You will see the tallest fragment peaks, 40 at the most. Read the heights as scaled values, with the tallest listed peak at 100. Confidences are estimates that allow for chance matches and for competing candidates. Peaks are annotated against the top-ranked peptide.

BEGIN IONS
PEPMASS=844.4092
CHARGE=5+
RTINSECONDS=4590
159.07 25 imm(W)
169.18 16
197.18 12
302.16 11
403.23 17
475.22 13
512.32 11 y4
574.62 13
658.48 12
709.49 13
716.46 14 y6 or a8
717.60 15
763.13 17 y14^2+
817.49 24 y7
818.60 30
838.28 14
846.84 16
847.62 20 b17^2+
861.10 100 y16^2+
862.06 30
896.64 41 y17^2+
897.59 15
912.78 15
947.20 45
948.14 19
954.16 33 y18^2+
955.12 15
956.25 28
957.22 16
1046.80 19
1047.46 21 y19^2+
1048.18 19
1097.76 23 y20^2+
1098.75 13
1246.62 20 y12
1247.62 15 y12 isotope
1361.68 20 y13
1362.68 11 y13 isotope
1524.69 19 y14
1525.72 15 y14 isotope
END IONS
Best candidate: IPGPPGKPVIYN[Deamidated]VTSDGMSLTWDAPVYDGGSEVTGFHVEK (confidence 0.35); or IPGPPGKPVIYNVTSDGMSLTWDAPVYDGGSEVTGFHVEK at M+1 (confidence 0.15); or none of these (confidence 0.50)
Either deamidation, or the instrument picked a heavier isotope.
Precursor neutral mass: 4217.010 Da

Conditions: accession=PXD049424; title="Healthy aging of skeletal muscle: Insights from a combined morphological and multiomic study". The sample comes from Homo sapiens. The sample: material: skeletal muscle biopsy; clinical group: healthy (no neuromuscular disorder); extract: whole tissue protein lysate, tryptic digest. The proteins underwent trypsin digestion. Recorded with HCD fragmentation (instrument: Orbitrap Fusion Lumos). Fragment tolerance: 0.5 m/z.